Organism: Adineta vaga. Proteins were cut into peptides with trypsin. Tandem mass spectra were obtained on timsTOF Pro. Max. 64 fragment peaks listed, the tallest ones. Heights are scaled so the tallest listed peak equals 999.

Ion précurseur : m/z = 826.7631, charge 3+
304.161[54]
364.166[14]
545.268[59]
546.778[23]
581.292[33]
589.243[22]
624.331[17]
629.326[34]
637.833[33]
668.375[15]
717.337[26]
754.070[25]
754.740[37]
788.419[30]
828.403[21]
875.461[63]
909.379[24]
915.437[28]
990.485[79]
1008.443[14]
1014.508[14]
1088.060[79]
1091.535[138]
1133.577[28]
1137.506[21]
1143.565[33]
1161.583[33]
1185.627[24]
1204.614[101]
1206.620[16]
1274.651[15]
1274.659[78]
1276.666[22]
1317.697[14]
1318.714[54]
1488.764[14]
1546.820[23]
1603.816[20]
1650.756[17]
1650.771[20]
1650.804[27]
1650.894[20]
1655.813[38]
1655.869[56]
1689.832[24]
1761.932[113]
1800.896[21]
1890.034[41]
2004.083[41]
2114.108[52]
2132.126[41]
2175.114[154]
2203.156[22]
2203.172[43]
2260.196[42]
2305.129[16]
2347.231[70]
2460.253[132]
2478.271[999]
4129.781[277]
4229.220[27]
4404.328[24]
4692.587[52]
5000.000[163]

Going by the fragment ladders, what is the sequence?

With m/z 826.7631 and charge 3+, the precursor has a neutral mass of 2477.267 Da.

The y series is read from the C-terminus and starts from water plus a proton (19.018):
y2 304.161: +285.143 = a gap that could be E + R, or V + W
y(n) 788.419: +484.258 = an unassigned stretch
y(n) 875.461: +87.042 = S
y(n) 990.485: +115.024 = D
y(n) 1091.535: +101.050 = T
y(n) 1204.614: +113.079 = L/I
y(n) 1317.697: +113.083 = L/I
y(n) 1761.932: +444.235 = an unassigned stretch
y(n) 1890.034: +128.102 = K
y(n) 2004.083: +114.049 = N
y(n) 2132.126: +128.043 = Q
y(n) 2203.172: +71.046 = A
y(n) 2260.196: +57.024 = G
y(n) 2347.231: +87.035 = S
Step from the last y ion to MH+: 131.04 = M

Reading from the N-terminal end, the b series starts at a proton (1.007):
b(n) 589.243: +588.236 = an unassigned stretch
b(n) 717.337: +128.094 = K
b(n) 915.437: +198.100 = a gap that could be P + T
b(n) 1014.508: +99.071 = V
b(n) 1161.583: +147.075 = F
b(n) 1274.659: +113.076 = L/I
b(n) 1603.816: +329.157 = an unassigned stretch
b(n) 2175.114: +571.298 = an unassigned stretch
Subtracting water and the last b ion from MH+: 285.15 = a gap that could be E + R, or V + W

Together the steps give MSGAQNK[198.100]VFLLTDS[484.258][285.143], with each open stretch written as its mass. Leu and Ile weigh the same, so both are written L.

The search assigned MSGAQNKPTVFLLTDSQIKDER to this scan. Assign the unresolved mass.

PT weighs 198.100, for the gap of 198.100.
QIKD weighs 484.265, for the gap of 484.258.
ER weighs 285.144, for the gap of 285.143.
Whole peptide: calculated 2477.258 Da, measured 2477.267.

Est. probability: 99%
Ions assigned: 304.161 (y2) | 581.292 (b11(2+)) | 589.243 (b6) | 629.326 (b12-NH3(2+)) | 637.833 (b12(2+)) | 717.337 (b7) | 754.070 (y20(3+)) | 788.419 (y6) | 875.461 (y7) | 915.437 (b9) | 990.485 (y8) | 1014.508 (b10) | 1088.060 (b20(2+)) | 1091.535 (y9) | 1133.577 (a11) | 1143.565 (b11-H2O) | 1161.583 (b11) | 1204.614 (y10) | 1274.659 (b12) | 1317.697 (y11) | 1546.820 (y13-NH3) | 1603.816 (b15) | 1761.932 (y15) | 1800.896 (b17-H2O) | 1890.034 (y16) | 2004.083 (y17) | 2114.108 (y18-H2O) | 2132.126 (y18) | 2175.114 (b20) | 2203.172 (y19) | 2260.196 (y20) | 2347.231 (y21) | 2478.271 (parent)